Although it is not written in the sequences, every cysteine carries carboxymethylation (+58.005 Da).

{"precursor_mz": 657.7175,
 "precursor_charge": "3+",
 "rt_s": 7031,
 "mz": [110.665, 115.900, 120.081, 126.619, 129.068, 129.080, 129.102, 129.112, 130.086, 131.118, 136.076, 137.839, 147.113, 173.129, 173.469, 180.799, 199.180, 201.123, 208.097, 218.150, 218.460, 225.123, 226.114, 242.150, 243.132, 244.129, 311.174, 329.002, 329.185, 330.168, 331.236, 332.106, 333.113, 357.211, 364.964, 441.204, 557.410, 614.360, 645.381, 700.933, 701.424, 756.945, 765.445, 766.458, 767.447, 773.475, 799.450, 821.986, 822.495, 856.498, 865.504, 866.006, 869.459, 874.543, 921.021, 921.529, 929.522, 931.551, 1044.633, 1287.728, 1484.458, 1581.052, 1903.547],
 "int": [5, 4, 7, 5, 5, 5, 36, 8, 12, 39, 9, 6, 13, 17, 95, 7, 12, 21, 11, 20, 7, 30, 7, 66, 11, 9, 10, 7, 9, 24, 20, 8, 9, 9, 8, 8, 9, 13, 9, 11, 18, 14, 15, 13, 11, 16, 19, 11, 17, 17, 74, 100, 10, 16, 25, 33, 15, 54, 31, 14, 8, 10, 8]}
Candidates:
* IQSLELDKLGTSELLLAK (confidence 0.99)
Theoretical neutral mass: 1970.1300 Da; Share of listed intensity explained: 58%; Backbone bonds with an ion: 12 of 17; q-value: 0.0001; Taxon: Homo sapiens; Observed mass: 1970.131 Da; Stretches of unproven order: L6-K8, G10-T11, S12-E13
Peak identities:
147.113 → y1
218.150 → y2
331.236 → y3
557.410 → y5
773.475 → y7
931.551 → y9
1044.633 → y10
700.933 → y13^2+
765.445 → y14^2+
821.986 → y15^2+
865.504 → y16^2+
929.522 → y17^2+
242.150 → b2
329.185 → b3
129.102 → y1-H2O
130.086 → y1-NH3
201.123 → y2-NH3
921.021 → y17-NH3^2+
225.123 → b2-NH3
311.174 → b3-H2O
244.129 → int(DK)
330.168 → int(SLE)
357.211 → int(LDK)
866.006 → y16^2+ 13C
921.529 → y17-NH3^2+ 13C

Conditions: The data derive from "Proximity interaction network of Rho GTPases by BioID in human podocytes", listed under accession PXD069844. The origin of the sample is Homo sapiens. The proteins were cleaved with trypsin. Instrument used: Orbitrap Fusion.